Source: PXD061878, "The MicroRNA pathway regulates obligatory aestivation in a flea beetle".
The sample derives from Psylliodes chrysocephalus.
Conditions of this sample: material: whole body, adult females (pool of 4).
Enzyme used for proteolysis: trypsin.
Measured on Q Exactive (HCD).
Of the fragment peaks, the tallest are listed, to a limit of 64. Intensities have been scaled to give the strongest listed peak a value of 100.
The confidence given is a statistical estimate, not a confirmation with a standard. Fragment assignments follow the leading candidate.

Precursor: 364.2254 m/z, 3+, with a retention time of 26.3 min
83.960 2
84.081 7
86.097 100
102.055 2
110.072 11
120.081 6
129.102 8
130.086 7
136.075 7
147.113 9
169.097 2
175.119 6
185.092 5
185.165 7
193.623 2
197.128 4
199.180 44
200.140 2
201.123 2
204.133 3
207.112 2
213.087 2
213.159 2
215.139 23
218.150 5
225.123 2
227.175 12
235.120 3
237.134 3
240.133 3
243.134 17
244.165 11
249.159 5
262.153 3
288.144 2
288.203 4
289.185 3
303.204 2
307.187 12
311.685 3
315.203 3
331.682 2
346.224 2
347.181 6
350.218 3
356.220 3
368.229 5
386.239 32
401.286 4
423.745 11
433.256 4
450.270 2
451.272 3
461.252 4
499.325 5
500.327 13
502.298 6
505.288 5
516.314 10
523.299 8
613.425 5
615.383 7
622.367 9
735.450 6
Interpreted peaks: 147.11 y_1 | 218.15 y_2 | 289.19 y_3 | 386.24 y_4 | 193.62 y_4(2+) | 523.30 y_5 | 262.15 y_5(2+) | 622.37 y_6 | 311.69 y_6(2+) | 735.45 y_7 | 368.23 y_7(2+) | 227.18 b_2 | 356.22 b_3 | 129.10 y_1-18 | 130.09 y_1-17 | 200.14 y_2-18 | 201.12 y_2-17 | 423.75 y_8-18(2+) | 199.18 a_2 | 169.10 int. PA | 185.17 int. IV-28 | 213.16 int. IV | 215.14 int. LE-28 | 225.12 int. LE-18 | 235.12 int. HP | 237.13 int. VH | 240.13 int. PAA | 243.13 int. LE | 350.22 int. IVH | 84.08 immonium K-17 | 86.10 immonium L/I | 102.06 immonium E | 110.07 immonium H
Match: LLEIVHPAAK (99%)
Modified residues: none
Chemical formula: C51H87N13O13
Monoisotopic mass: 1089.6546 Da
Error: -0.2 ppm
From protein: T-complex protein 1 subunit eta (PSYICH_LOCUS2662, A0A9P0CN94)
Residues: 68-77
Taxon: Psylliodes chrysocephalus
Neutral mass: 1089.654 Da
Order not shown by the fragments: none